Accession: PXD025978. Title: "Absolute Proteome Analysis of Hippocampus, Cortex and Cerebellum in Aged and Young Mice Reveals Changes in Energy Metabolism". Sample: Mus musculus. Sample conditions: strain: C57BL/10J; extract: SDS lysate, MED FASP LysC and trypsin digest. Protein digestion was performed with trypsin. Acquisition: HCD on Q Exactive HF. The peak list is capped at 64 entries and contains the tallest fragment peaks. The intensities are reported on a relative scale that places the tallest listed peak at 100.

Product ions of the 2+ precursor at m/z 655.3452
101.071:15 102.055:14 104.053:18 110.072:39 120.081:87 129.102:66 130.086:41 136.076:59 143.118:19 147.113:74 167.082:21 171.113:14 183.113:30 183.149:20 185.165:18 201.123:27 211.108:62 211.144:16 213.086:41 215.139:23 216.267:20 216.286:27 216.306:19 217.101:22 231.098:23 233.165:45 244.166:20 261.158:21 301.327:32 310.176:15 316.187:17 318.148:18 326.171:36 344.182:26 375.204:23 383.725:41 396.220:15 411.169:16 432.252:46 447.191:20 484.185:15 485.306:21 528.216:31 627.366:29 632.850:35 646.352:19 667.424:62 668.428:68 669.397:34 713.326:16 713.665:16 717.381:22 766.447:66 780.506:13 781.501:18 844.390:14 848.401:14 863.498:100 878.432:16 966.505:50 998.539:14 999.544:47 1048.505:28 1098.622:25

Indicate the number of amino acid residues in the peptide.
13 residues in total.

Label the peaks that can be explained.
- y9+, 863.498
- y1+, 147.113
- y8+, 766.447
- y1-H2O+, 129.102
- y10+, 966.505
- y9++, 432.252
- y1-NH3+, 130.086
- y8++, 383.725
- b2-H2O+, 213.086
- b3-H2O+, 326.171
- y7+, 669.397
- y2-NH3+, 201.123
- b3+, 344.182
- b2+, 231.098
- y5+, 485.306
- b4+, 447.191
- internal TIC, 318.148
- a3+, 316.187
- a1+, 102.055

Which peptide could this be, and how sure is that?
* (ac)-STICPPPSPAVAK - confident, 99%

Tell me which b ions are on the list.
b2, b3 and b4.

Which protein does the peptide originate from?
Guanine nucleotide exchange factor C9orf72 homolog (C9orf72, Q6DFW0), residues 2 to 14.

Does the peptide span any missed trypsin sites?
None were missed.